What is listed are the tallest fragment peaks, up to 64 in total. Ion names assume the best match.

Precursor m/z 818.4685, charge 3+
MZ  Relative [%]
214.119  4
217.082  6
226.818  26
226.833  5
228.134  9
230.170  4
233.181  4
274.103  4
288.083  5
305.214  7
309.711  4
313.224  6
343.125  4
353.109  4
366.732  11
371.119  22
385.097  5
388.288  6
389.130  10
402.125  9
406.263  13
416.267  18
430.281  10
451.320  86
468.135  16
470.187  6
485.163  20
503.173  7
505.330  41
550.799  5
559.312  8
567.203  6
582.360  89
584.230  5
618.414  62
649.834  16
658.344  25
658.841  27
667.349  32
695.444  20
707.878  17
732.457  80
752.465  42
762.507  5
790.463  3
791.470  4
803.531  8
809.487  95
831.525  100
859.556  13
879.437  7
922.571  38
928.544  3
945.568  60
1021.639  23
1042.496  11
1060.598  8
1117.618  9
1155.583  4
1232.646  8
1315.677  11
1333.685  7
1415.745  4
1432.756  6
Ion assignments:
451.32,y1 +K[TMTpro]
582.36,y2 +M
695.44,y3 +L
752.47,y4 +G
809.49,y5 +G
922.57,y6 +L
1021.64,y7 +V
406.26,b1 +[TMTpro]-T
505.33,b2 +V
618.41,b3 +I
732.46,b4 +N
831.53,b5 +V
945.57,b6 +N
1060.60,b7 +N[Deamidated]
1117.62,b8 +G
1232.65,b9 +D
1333.69,b10 +T
1432.76,b11 +V
928.54,b6-17
1315.68,b10-18
1415.75,b11-17
803.53,a5
214.12,NV internal
217.08,DT internal
228.13,IN internal
274.10,GDT internal
288.08,N[Deamidated]GD internal
389.13,N[Deamidated]GDT internal
402.13,NN[Deamidated]GD internal
305.21,tag ion
Likeliest peptide: [TMTpro]-TVINVNN[Deamidated]GDTVVLGGLMK[TMTpro]
How sure: confident
Not ruled out: none found
PTMs: a TMTpro tag on the N-terminus, deamidation on N7 and a TMTpro tag on K18 | Chemical formula: C95[13C]14H187N23[15N]4O33S | Calculated monoisotopic mass: 2452.3856 Da | Precursor mass error: -0.8 ppm | From protein: General secretion pathway protein D (gspD, Q6MMM9) | Organism: Bdellovibrio bacteriovorus | Measured neutral mass: 2452.384 Da | Order not fixed by the main ion series: none

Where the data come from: The digestion used trypsin. Run on Orbitrap Fusion Lumos.